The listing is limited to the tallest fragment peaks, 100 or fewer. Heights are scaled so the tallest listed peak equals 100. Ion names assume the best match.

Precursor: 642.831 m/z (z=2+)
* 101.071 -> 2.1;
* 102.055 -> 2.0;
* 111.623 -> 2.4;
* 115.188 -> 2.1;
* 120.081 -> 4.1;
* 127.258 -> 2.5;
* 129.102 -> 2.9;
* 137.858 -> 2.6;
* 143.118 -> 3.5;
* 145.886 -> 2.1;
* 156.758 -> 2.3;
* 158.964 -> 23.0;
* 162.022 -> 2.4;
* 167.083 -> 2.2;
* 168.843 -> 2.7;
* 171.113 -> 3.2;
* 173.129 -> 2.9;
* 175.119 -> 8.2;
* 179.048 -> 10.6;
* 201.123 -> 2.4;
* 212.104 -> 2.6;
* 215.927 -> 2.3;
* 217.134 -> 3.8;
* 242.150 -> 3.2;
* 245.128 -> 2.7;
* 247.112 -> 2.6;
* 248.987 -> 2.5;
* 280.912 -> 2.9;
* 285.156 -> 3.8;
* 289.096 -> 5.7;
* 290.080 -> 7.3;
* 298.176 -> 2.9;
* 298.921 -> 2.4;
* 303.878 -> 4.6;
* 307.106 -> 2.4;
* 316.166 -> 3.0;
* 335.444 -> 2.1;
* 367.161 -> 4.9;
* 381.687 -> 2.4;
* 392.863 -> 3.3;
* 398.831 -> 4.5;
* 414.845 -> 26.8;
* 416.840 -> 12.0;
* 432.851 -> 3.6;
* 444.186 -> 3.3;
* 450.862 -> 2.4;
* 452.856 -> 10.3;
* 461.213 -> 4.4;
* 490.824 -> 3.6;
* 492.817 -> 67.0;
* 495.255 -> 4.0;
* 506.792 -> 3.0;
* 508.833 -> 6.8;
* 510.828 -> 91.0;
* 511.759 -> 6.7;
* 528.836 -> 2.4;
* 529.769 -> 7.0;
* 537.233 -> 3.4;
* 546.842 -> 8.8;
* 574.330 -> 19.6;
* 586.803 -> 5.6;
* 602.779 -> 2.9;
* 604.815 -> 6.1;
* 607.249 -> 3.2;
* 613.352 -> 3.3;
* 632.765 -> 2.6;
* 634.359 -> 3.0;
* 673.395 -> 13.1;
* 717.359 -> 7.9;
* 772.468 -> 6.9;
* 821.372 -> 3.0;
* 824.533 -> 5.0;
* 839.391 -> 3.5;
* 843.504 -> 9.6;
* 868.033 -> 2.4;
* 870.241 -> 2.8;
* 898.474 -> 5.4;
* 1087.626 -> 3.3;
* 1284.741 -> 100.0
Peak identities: none made
Proposed sequence: not identified
Measured neutral mass: 1283.647 Da

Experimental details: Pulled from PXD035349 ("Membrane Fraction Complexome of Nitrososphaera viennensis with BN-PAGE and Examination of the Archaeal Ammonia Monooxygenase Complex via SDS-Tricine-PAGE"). The analysed material came from Nitrososphaera viennensis EN76. Membrane fractions were isolated by ultracentrifugation, solubilised with DDM and separated by 3-12% BN-PAGE or 15% SDS-Tricine-PAGE. Gel bands were reduced, alkylated and digested with trypsin, chymotrypsin or GluC, then desalted on C18 StageTips. Analysis by nanoLC-MS/MS on a Q Exactive HF-X with HCD. Protein digestion was performed with trypsin. Fragments with a clear isotope pattern were recalculated as singly charged ions.